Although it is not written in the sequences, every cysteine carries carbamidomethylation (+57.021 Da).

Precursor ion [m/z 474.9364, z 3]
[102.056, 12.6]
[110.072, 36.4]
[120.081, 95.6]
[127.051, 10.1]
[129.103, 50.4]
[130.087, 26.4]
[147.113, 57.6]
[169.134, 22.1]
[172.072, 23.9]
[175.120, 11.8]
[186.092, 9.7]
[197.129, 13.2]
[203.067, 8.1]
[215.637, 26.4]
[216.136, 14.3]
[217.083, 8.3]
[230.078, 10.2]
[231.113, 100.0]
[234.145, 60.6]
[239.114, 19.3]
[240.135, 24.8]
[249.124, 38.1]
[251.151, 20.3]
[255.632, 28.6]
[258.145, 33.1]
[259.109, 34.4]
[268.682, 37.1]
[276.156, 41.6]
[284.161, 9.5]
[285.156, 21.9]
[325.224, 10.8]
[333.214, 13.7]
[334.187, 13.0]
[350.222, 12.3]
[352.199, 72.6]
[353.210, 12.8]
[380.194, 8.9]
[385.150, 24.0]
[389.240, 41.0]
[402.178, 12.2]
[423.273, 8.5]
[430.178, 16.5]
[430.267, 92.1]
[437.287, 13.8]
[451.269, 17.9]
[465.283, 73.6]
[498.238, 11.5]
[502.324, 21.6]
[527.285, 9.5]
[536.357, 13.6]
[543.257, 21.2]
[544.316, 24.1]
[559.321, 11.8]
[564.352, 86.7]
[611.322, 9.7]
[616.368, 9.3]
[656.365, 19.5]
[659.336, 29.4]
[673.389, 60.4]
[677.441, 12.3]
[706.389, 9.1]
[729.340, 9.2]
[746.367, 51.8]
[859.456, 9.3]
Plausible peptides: {"LTHLVLSDNPVSK": "99%"}
PTMs: none | Formula: C63H107N17O20 | Monoisotopic mass: 1421.7878 Da | Cleavages seen: 10 of 12 | Taxon: Gibberella zeae | Order not fixed by the main ion series: L1-H3
Fragment matches:
  147.11 y1
  234.15 y2
  333.21 y3
  430.27 y4
  215.64 y4^2+
  544.32 y5
  659.34 y6
  746.37 y7
  859.46 y8
  352.20 b3
  465.28 b4
  564.35 b5
  677.44 b6
  129.10 y1-H2O
  130.09 y1-NH3
  216.14 y2-H2O
  527.29 y5-NH3
  729.34 y7-NH3
  197.13 b2-H2O
  334.19 b3-H2O
  437.29 a4
  536.36 a5
  203.07 int SD
  230.08 int DN
  239.11 int TH
  251.15 int HL
  284.16 int PVS
  350.22 int HLV
  451.27 int THLV
  110.07 imm. H
Looks chimeric with: EFGNIIEK/2 at m/z 475.25, with y2 276.16, y3 389.24, y4 502.32, y5 616.37, y6 673.39

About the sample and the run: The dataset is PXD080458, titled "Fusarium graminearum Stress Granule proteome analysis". Sample: Fusarium graminearum. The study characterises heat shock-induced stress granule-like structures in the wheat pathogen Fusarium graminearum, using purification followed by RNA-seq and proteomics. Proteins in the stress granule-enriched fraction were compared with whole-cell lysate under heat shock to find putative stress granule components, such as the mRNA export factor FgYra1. The sample: extract: stress granule-enriched fraction. Peptides were generated by digestion with trypsin. For these measurements the instrument was Q Exactive.